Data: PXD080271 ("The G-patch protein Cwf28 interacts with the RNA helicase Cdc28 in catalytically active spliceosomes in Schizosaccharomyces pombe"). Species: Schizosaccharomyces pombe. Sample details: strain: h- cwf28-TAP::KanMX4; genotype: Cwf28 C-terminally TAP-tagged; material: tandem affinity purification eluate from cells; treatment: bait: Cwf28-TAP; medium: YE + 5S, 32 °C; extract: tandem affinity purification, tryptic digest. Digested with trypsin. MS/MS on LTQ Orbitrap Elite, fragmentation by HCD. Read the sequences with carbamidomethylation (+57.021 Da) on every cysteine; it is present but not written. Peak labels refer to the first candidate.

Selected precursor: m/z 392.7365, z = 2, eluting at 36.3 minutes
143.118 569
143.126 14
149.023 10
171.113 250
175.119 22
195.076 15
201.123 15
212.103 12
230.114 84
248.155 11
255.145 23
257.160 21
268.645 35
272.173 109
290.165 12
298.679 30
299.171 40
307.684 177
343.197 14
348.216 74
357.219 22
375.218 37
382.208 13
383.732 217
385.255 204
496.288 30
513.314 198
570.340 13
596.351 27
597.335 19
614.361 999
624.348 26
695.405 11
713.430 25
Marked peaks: {"y1 +R": 175.12, "y2 +P": 272.17, "y3 +L": 385.26, "y4 +Q": 513.31, "y4++": 257.16, "y5 +T": 614.36, "y5++": 307.68, "y6 +V": 713.43, "y6++": 357.22, "b2 +AV": 171.11, "y2-NH3": 255.15, "y4-NH3": 496.29, "y5-H2O": 596.35, "y5-NH3": 597.34, "y5-H2O++": 298.68, "y5-NH3++": 299.17, "y6-H2O++": 348.22, "b4-H2O": 382.21, "a2": 143.12, "parent-H2O++": 383.73, "internal-VT": 201.12, "internal-TQ-H2O": 212.10, "internal-TQ": 230.11, "internal-TQL": 343.20}
Shortlist:
* AVTQLPR (prob. 99%)
Molecular formula: C34H61N11O10; Precursor error: -2.3 ppm; Share of listed intensity explained: 95%; Backbone bonds with an ion: 6 of 6; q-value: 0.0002; Organism: Schizosaccharomyces pombe; Neutral mass: 783.458 Da; Stretches of unproven order: none